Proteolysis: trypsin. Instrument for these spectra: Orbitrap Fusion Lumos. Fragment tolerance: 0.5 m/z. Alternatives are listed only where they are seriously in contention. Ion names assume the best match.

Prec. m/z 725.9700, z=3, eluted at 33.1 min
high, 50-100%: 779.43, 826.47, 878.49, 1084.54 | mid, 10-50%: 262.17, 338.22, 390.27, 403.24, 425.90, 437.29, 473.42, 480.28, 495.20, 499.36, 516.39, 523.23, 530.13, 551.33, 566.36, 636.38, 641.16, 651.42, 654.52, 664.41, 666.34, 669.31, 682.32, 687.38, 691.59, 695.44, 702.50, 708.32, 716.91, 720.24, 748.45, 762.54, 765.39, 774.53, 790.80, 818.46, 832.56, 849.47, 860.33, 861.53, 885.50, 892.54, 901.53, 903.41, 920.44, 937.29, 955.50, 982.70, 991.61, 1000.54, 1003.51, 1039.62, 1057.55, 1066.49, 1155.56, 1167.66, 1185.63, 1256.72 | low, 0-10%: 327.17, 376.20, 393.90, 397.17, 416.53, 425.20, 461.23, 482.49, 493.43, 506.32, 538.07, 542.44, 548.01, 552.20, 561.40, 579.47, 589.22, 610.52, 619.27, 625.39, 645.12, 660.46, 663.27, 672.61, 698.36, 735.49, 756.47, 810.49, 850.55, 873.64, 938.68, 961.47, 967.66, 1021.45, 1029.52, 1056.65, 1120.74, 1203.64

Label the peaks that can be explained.
262.17 (b2+), 338.22 (y2+), 376.20 (b3+), 425.20 (b7++), 437.29 (y3+), 523.23 (b4+), 566.36 (y4+), 664.41 (y11++), 695.44 (y5+), 720.24 (prec-H2O+++), 826.47 (y6+), 849.47 (b7+), 850.55 (b7+ 13C), 903.41 (b8-NH3+), 920.44 (b8+), 955.50 (y7+), 1003.51 (b9-H2O+), 1021.45 (b9+), 1066.49 (y8-H2O+), 1084.54 (y8+), 1155.56 (y9+), 1256.72 (y10+)

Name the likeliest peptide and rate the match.
TC[Carbamidomethyl]NFPNDATAEEMEEVYR (confident, 99%)

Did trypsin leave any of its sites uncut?
No.